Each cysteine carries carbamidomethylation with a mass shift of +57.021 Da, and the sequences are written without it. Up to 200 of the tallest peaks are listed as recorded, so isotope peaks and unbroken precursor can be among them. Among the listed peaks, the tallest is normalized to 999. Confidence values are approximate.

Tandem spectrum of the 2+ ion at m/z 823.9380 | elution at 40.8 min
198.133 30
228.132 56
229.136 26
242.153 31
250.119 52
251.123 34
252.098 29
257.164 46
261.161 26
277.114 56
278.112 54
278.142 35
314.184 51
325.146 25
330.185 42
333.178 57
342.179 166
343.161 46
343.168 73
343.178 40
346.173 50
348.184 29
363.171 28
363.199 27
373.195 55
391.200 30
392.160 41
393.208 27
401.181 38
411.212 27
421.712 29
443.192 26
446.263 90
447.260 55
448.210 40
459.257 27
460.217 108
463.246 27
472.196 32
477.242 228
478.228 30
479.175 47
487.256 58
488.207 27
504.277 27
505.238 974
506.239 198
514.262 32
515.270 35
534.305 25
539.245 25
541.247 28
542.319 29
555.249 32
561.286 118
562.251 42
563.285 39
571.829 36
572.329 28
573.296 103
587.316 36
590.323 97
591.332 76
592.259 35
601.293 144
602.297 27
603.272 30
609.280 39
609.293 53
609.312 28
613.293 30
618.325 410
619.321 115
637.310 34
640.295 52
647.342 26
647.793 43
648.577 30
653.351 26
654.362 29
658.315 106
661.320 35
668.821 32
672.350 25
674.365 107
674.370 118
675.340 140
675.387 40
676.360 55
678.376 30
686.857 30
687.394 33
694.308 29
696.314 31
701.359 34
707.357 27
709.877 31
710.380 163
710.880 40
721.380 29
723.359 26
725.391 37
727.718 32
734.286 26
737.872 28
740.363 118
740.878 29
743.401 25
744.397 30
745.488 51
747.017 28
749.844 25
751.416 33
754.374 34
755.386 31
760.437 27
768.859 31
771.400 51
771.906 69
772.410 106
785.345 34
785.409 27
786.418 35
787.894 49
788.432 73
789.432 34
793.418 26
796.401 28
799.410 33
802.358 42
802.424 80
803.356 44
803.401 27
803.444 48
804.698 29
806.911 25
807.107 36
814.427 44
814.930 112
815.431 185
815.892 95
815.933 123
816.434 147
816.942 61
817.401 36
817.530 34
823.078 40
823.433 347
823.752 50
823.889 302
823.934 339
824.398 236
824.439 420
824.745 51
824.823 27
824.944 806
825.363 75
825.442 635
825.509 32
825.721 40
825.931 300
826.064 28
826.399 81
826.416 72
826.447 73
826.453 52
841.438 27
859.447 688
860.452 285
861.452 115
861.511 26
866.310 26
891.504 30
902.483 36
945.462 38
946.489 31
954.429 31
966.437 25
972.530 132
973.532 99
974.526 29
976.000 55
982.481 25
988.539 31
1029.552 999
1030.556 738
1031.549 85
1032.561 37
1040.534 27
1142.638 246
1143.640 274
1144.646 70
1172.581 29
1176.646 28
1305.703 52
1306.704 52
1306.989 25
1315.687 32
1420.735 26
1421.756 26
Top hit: NLNYIGLGQLDLDAK (confidence 0.99)
Modified residues: none | Elemental formula: C73H119N19O24 | Intensity explained: 61% | Bonds covered: 11 of 14 | Observed mass: 1645.861 Da | Stretches of unproven order: N1-L2, D13-K15
Annotated peaks:
228.132	b2
250.119	int. NY-CO
278.112	int. NY
314.184	a3
325.146	b3-NH3
333.178	y3
342.179	b3
393.208	y7-NH3²⁺
421.712	y8-NH3²⁺
446.263	y4
447.260	int. YIGL
477.242	a4
488.207	b4-NH3
504.277	int. LNYI
505.238	b4
506.239	b4 13C
561.286	y5
571.829	y11²⁺
572.329	y11²⁺ 13C
590.323	a5
591.332	a5 13C
601.293	b5-NH3
602.297	b5-NH3 13C
618.325	b5
653.351	y12²⁺
658.315	b6-NH3
674.370	y6
675.340	b6
701.359	y13-H2O²⁺
710.380	y13²⁺
710.880	y13²⁺ 13C
760.437	a7
771.400	b7-NH3
785.409	y7-NH3
788.432	b7
789.432	b7 13C
802.424	y7
814.930	precursor-H2O²⁺
815.431	precursor-NH3²⁺
815.933	precursor-NH3²⁺ 13C
816.434	precursor-NH3²⁺ 13C2
816.942	precursor-NH3²⁺ 13C3
823.934	precursor²⁺
824.439	precursor²⁺ 13C
824.944	precursor²⁺ 13C2
825.442	precursor²⁺ 13C3
841.438	y8-H2O
859.447	y8
860.452	y8 13C
861.452	y8 13C2
972.530	y9
973.532	y9 13C
1029.552	y10
1030.556	y10 13C
1142.638	y11
1143.640	y11 13C
1144.646	y11 13C2
1305.703	y12
1306.704	y12 13C

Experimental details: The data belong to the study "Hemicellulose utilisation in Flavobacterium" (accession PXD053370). The sample material stems from Flavobacterium sp. F52. Sample details: material: whole cells; medium: minimal A medium with glucose. Digested with trypsin. Instrument | Orbitrap Fusion.